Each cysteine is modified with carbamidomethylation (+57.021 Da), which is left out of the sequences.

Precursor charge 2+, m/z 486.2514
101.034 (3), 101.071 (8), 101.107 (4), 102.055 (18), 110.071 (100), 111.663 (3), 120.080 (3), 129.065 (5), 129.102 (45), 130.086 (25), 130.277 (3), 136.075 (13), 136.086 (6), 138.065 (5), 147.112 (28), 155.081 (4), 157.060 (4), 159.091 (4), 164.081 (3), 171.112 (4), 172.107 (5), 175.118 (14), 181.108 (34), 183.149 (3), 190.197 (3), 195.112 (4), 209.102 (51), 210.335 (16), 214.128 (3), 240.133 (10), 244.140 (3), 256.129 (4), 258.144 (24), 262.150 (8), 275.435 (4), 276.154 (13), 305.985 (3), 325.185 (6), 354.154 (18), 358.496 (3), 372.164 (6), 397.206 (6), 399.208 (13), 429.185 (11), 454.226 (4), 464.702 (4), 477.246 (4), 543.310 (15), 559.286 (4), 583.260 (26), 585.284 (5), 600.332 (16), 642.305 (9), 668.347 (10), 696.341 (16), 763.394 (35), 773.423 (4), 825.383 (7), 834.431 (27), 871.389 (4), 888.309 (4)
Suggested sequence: HAYGPGLEK
ID confidence: secure
Mods: none
Formula: C44H66N12O13
Precursor mass error: +1.0 ppm
Observed mass: 970.488 Da
Order not fixed by the main ion series: P5-G6
Explained peaks: K immonium 101.107, E immonium 102.055, H immonium 110.071, y1-18 129.102, y1-17 130.086, Y immonium 136.075, y1 147.112, int(GP) 155.081, int(GL) 171.112, a2 181.108, b2 209.102, y2-18 258.144, y2 276.154, int(GPGL) 325.185, b3-18 354.154, b3 372.164, int(PGLE) 397.206, b4 429.185, precursor-18^2 477.246, y5 543.310, b6 583.260, y6 600.332, a7 668.347, b7 696.341, y7 763.394, b8 825.383, y8 834.431

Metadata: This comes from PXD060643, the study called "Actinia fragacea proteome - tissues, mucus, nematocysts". Species of origin: Actinia fragacea. Experimental condition: extract: SDT buffer protein extract, trypsin digest. Protease used: trypsin. Mass spectrometer: Q Exactive HF.